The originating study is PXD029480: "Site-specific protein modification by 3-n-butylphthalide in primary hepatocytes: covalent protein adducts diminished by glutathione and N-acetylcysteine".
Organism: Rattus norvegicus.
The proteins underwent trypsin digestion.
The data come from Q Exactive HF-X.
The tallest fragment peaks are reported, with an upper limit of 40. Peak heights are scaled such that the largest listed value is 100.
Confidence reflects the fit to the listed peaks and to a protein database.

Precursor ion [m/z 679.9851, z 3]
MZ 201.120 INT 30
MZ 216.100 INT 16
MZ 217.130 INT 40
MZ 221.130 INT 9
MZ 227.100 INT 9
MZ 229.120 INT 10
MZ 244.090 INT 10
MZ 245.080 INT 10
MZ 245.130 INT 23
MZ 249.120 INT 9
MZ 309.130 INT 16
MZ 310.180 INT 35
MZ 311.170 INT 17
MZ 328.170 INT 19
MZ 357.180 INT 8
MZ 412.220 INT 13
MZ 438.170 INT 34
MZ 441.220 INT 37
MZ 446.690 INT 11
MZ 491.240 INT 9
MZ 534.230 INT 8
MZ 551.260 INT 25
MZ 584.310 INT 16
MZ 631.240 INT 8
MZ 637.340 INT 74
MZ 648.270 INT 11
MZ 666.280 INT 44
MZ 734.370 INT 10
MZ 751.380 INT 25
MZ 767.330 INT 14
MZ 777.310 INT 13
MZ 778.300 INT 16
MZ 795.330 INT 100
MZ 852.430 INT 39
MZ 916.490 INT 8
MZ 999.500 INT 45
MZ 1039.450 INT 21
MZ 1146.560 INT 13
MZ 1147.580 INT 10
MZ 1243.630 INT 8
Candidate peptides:
1. GHNELDEPFFTNPVMYK (0.99)
PTMs: none
Elemental formula: C93H132N22O28S
Intensity explained: 81%
Measured neutral mass: 2036.933 Da
Peptide ends: one end was not made by the enzyme
Residues the ladder does not order: G1-N3, P13-V14, Y16-K17
Labelled peaks: 795.33 is b7, 637.34 is y5, 999.50 is y8, 666.28 is b6, 852.43 is y7, 441.22 is y3, 310.18 is y2, 438.17 is b4, 751.38 is y6, 551.26 is b5, 245.13 is internal-PF, 1039.45 is b9, 328.17 is internal-PVM, 311.17 is internal-NPV, 216.10 is internal-TN, 309.13 is b3, 778.30 is b7-17, 767.33 is a7, 412.22 is internal-TNPV, 1146.56 is y9, 777.31 is b7-18, 648.27 is b6-18, 446.69 is b8^2, 229.12 is internal-LD, 491.24 is y8-18^2, 1243.63 is y10, 357.18 is internal-NEL, 534.23 is b5-17